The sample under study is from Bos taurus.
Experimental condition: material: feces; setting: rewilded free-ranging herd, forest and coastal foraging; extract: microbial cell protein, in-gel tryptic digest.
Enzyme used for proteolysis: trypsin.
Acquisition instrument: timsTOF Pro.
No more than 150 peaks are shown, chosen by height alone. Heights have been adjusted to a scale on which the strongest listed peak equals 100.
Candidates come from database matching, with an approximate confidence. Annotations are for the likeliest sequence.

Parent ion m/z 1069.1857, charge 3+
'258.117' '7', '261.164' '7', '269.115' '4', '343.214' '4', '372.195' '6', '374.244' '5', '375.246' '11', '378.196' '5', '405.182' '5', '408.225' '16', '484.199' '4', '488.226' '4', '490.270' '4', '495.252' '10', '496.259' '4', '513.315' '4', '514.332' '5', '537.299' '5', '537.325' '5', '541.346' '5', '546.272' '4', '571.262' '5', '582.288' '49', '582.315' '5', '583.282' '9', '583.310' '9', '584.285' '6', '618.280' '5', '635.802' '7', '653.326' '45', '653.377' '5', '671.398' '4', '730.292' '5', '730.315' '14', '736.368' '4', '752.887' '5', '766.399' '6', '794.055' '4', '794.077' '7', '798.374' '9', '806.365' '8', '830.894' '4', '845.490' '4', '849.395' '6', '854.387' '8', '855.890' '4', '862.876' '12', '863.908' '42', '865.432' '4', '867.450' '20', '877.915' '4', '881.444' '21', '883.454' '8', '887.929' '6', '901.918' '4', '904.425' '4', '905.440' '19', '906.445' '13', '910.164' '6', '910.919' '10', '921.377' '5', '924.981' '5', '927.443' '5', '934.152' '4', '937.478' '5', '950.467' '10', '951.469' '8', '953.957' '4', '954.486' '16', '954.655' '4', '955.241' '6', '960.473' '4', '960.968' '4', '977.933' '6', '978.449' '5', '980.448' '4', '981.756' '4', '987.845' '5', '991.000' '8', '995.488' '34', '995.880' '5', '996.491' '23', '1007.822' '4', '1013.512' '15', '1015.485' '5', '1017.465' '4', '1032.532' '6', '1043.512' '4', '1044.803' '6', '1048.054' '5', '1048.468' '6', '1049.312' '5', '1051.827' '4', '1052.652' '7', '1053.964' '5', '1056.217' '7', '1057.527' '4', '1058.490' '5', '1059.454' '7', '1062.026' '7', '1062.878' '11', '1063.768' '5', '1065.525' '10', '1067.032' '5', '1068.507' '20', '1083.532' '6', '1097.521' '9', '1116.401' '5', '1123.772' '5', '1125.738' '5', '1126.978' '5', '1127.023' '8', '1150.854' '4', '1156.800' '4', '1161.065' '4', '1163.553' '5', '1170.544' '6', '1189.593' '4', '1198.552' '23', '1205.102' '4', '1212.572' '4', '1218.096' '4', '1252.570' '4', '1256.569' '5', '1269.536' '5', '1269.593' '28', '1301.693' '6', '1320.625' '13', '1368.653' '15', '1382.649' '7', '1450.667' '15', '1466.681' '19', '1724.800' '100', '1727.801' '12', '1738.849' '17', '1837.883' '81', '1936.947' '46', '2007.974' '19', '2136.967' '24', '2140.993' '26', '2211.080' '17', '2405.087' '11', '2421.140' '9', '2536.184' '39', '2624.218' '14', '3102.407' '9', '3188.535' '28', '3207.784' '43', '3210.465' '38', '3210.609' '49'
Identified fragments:
y3 +NFK: 408.225
y4 +S: 495.252
y5 +S: 582.288
y6 +A: 653.326
y7 +I: 766.399
y8 +T: 867.450
y9 +S: 954.486
y10 +E: 1083.532
y11 +D: 1198.552
y12 +A: 1269.593
y13 +V: 1368.653
y16 +QEI: 1738.849
y19 2+ +NNF: 1057.527
y20 +P: 2211.080
b2 +FL: 261.164
b3 +L: 374.244
b4 +Y: 537.299
b7 +TNE: 881.444
b8 +N: 995.488
b11 +PNN: 1320.625
b14 +FQE: 1724.800
b15 +I: 1837.883
b16 +V: 1936.947
b17 +A: 2007.974
b23: 2624.218
y9-NH3: 937.478
y10-H2O: 1065.525
y12-NH3: 1252.570
y20-NH3 2+: 1097.521
b8-NH3: 978.449
b12-NH3: 1450.667
b22-NH3: 2536.184
internal PNNFQE: 730.315
y4 M+1: 496.259
b8 M+1: 996.491
Peptide call: FLLYTNENPNNFQEIVADESTIASSNFK, 99%
Modified residues: none; Formula: C143H213N35O49; Theoretical neutral mass: 3204.5251 Da; Precursor error: +3.2 ppm; Intensity explained: 45%; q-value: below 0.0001